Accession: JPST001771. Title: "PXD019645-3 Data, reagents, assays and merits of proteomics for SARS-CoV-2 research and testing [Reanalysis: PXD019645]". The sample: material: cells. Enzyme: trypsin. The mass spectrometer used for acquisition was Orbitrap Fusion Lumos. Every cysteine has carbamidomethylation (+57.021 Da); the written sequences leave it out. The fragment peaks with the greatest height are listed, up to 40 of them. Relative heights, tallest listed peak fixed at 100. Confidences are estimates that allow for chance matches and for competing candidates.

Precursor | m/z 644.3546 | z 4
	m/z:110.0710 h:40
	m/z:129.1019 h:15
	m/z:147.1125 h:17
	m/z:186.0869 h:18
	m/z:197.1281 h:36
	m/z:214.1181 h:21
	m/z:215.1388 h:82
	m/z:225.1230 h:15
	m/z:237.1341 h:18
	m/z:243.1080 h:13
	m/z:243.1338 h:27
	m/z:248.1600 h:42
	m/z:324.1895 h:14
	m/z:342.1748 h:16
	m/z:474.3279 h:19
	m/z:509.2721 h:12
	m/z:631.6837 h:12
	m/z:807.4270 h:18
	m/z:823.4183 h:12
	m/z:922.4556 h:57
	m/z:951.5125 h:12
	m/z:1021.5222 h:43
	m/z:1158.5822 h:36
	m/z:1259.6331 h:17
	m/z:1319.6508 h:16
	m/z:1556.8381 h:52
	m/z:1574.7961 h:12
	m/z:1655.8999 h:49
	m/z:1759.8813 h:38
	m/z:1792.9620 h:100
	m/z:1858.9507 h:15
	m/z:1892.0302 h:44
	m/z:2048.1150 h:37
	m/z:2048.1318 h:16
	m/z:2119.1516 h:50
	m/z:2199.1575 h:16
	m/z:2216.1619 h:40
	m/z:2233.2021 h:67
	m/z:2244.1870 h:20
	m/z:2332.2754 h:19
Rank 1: ELVNAGVVHVALLTHVDSMDLITK (0.99)
Formula: C114H192N30O35S | Bonds covered: 16 of 23 | Residues the ladder does not order: E1-L2, G6-V7, A11-L13, S18-D20
Matched peaks:
110.0710 imm. H
129.1019 y1-H2O+
147.1125 y1+
186.0869 internal-NA
214.1181 internal-VN
215.1388 a2+
225.1230 b2-H2O+
237.1341 internal-VH
243.1080 internal-NAG
243.1338 b2+
248.1600 y2+
324.1895 b3-H2O+
342.1748 internal-VNAG
474.3279 y4+
509.2721 b5-H2O+
807.4270 y7+
922.4556 y8+
1021.5222 y9+
1158.5822 y10+
1259.6331 y11+
1556.8381 y14+
1655.8999 y15+
1792.9620 y16+
1892.0302 y17+
2048.1150 y19+
2119.1516 y20+
2216.1619 y21-NH3+
2233.2021 y21+
2332.2754 y22+